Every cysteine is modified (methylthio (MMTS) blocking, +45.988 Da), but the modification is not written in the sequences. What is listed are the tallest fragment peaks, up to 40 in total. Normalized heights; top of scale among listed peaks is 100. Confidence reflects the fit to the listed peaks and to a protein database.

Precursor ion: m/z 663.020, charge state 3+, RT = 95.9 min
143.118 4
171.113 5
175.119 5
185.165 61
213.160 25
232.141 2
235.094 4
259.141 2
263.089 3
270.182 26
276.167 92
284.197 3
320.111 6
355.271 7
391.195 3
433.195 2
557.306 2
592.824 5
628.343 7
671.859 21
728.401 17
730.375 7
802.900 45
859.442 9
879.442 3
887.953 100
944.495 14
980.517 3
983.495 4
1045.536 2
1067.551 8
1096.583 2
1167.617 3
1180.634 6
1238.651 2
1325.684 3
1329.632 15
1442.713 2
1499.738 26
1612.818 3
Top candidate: VLGLCLSAALNRPLEDTR
Est. probability: 0.99
Elemental formula: C84H147N25O26S2 | Calculated monoisotopic mass: 1986.0391 Da | Share of listed intensity explained: 87% | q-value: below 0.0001 | Neutral mass: 1986.038 Da
Assigned peaks: LG-CO internal at 143.12; LG internal at 171.11; y1+ at 175.12; a2+ at 185.17; b2+ at 213.16; LC-CO internal at 235.09; y2-NH3+ at 259.14; LC internal at 263.09; b3+ at 270.18; y2+ at 276.17; LGL internal at 284.20; GLC internal at 320.11; y3+ at 391.20; LGLC internal at 433.20; y9++ at 557.31; y10++ at 592.82; y11++ at 628.34; y12++ at 671.86; y13++ at 728.40; y6+ at 730.38; y14++ at 802.90; y15++ at 859.44; y16-NH3++ at 879.44; y16++ at 887.95; y17++ at 944.50; y8-NH3+ at 983.50; y9-NH3+ at 1096.58; y10-NH3+ at 1167.62; y11-NH3+ at 1238.65; y12-NH3+ at 1325.68

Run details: Source organism: Arabidopsis thaliana. Recorded for this sample: strain: Col-0; material: seedlings, 7-day-old; extract: streptavidin pull-down of biotinylated proteins, on-bead trypsin digest. The digestion used trypsin. For these measurements the instrument was Orbitrap Exploris 480 and fragmentation was done by HCD.